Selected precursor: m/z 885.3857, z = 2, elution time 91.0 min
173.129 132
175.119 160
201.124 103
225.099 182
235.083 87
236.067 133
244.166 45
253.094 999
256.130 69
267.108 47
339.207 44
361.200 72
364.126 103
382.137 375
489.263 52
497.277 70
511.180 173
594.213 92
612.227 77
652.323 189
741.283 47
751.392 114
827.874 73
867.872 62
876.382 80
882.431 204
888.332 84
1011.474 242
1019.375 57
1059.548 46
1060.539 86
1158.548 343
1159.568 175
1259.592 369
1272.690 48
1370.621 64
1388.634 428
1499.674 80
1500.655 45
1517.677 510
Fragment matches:
* 175.119 = y1 +R
* 361.200 = y2 +W
* 489.263 = y3 +Q
* 652.323 = y4 +Y
* 751.392 = y5 +V
* 882.431 = y6 +M
* 1011.474 = y7 +E
* 1158.548 = y8 +F
* 1259.592 = y9 +T
* 1388.634 = y10 +E
* 1517.677 = y11 +E
* 827.874 = y12²⁺ +H
* 253.094 = b2 +DH
* 382.137 = b3 +E
* 511.180 = b4 +E
* 612.227 = b5 +T
* 888.332 = b7 +FE
* 1019.375 = b8 +M
* 1370.621 = y10-H2O
* 1499.674 = y11-H2O
* 1500.655 = y11-NH3
* 235.083 = b2-H2O
* 364.126 = b3-H2O
* 594.213 = b5-H2O
* 741.283 = b6-H2O
* 225.099 = a2
* 876.382 = precursor-H2O²⁺
* 267.108 = int(HE)
Peptide: DHEETFEMVYQWR [near certain]
Molecular formula: C79H108N20O25S
Calculated mass: 1768.7515 Da
Matched intensity: 84%
Bonds covered: 12 of 12
Protein match: alpha-glucosidase (BmMal2, D8KY55)
Neutral mass: 1768.757 Da
Order not shown by the fragments: none

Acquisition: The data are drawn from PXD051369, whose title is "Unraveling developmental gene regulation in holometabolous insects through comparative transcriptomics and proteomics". In terms of species, the sample is from Bombyx mori. Sample conditions: material: whole animal; time: pupa, day 3 post-pupation; stage: pupa. Digestion protease: trypsin. The measurements used Orbitrap Exploris 480 as the mass spectrometer and HCD for fragmentation.